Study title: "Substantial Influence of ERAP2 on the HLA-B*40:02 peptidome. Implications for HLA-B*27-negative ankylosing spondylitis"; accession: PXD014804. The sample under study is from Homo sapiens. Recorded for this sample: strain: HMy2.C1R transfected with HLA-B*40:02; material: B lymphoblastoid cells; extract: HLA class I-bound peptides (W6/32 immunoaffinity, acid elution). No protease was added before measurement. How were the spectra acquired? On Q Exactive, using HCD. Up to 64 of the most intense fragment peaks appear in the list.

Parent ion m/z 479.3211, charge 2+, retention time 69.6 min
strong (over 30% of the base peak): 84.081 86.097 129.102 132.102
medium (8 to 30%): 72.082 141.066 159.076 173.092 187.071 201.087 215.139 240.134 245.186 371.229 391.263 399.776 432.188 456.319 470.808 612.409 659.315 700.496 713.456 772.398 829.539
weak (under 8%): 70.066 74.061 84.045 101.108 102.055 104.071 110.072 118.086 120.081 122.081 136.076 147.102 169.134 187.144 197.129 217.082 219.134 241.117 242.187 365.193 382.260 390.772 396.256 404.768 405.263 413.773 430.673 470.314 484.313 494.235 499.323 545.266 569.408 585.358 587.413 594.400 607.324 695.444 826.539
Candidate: KEIKLTLL
Reliability: 99%
Modifications: none
Monoisotopic mass: 956.6270 Da
Precursor mass error: +0.7 ppm
Backbone bonds with an ion: 7 of 7
Protein match: Zinc finger CCCH domain-containing protein 18 (ZC3H18, Q86VM9)
Location: 814-821
Measured neutral mass: 956.628 Da
Residues the ladder does not order: none
Fragment ions:
  132.10 y1
  245.19 y2
  587.41 y5
  700.50 y6
  829.54 y7
  371.23 b3
  499.32 b4
  612.41 b5
  713.46 b6
  826.54 b7
  413.77 b7++
  569.41 y5-H2O
  240.13 b2-H2O
  241.12 b2-NH3
  594.40 b5-H2O
  695.44 b6-H2O
  404.77 b7-H2O++
  405.26 b7-NH3++
  101.11 a1
  470.31 p-H2O++
  470.81 p-NH3++
  187.14 internal-LT-CO
  197.13 internal-LT-H2O
  215.14 internal-LT
  242.19 internal-IK
  456.32 internal-IKLT
  484.31 internal-EIKL
  74.06 Imm-T
  84.05 Imm-E-H2O
  84.08 Imm-K-NH3
  86.10 Imm-L/I
  102.06 Imm-E